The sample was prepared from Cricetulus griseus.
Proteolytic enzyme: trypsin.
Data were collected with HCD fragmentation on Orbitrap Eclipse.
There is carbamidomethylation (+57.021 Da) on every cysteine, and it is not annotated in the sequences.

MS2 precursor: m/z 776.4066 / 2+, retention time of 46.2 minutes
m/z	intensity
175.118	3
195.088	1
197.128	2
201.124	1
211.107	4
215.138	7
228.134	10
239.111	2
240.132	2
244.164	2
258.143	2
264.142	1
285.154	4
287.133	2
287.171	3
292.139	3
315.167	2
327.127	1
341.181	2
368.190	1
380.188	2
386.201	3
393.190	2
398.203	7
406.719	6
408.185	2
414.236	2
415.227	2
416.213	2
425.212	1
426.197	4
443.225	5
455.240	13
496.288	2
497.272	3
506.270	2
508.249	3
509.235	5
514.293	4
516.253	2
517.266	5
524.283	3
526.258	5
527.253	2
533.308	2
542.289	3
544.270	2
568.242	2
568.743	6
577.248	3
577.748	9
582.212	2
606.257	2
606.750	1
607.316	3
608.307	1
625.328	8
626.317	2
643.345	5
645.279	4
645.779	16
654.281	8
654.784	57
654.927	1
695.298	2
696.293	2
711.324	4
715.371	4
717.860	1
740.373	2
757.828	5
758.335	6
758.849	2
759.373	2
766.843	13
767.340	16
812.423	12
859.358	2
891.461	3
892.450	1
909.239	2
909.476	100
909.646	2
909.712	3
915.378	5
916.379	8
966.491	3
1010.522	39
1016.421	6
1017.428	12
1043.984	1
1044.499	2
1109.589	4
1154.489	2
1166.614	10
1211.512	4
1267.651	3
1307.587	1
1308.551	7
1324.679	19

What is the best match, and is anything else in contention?
VQGTGVTPPPTPSGTR
How sure: firm
Also possible: none found

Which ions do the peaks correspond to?
175.118 (y1) | 201.124 (internal VT) | 211.107 (b2-17) | 228.134 (b2) | 240.132 (internal TGV-18) | 258.143 (internal TGV) | 285.154 (b3) | 287.133 (internal QGT) | 315.167 (internal GTGV) | 368.190 (b4-18) | 386.201 (b4) | 398.203 (y8-17(2+)) | 406.719 (y8(2+)) | 415.227 (a5) | 425.212 (b5-18) | 426.197 (b5-17) | 443.225 (b5) | 455.240 (y9(2+)) | 514.293 (a6) | 517.266 (y5) | 524.283 (b6-18) | 542.289 (b6) | 625.328 (b7-18) | 626.317 (b7-17) | 643.345 (b7) | 715.371 (y7) | 717.860 (y15-18(2+)) | 812.423 (y8) | 891.461 (y9-18) | 892.450 (y9-17) | 909.476 (y9) | 1010.522 (y10) | 1109.589 (y11) | 1166.614 (y12) | 1267.651 (y13) | 1324.679 (y14)
Likely interfering peptide: ELPGHTGYLSCCR [z=2] - 582.212 (y4) | 695.298 (y5) | 915.378 (y7) | 1016.421 (y8)